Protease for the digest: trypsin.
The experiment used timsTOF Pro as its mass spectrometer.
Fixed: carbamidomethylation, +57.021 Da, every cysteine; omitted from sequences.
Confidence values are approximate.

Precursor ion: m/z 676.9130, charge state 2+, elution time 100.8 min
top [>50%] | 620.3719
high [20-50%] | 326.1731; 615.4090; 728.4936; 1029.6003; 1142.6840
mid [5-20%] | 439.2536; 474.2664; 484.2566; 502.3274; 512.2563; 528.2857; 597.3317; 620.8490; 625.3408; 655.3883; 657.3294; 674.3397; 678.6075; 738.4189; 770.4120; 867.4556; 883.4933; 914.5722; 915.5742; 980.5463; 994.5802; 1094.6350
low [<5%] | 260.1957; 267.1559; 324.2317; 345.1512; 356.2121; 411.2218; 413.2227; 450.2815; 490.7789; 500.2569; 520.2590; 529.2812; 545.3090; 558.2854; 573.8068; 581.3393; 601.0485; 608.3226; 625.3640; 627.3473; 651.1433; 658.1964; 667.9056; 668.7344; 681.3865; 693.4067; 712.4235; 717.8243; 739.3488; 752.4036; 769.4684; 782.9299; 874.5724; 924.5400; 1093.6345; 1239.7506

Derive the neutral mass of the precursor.
Result 1351.811 Da; calc: (m/z − 1.00728) × 2.

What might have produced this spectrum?
LPLEWVIELIK
Confidence: 99%

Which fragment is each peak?
y2+ at 260.1957 | b3+ at 324.2317 | y4+ at 502.3274 | int LEWV at 528.2857 | y5+ at 615.4090 | y10++ at 620.3719 | parent-H2O++ at 667.9056 | b6+ at 738.4189 | b8+ at 980.5463 | y8+ at 1029.6003 | b9+ at 1093.6345 | y9+ at 1142.6840 | y10+ at 1239.7506

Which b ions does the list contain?
b3, b6, b8 and b9.

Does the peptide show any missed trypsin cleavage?
None.

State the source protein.
BTB domain-containing protein (QVE165_LOCUS50126, A0A815ZB96, Adineta steineri), residues 172 to 182; it is shared, with other genes numbering 5.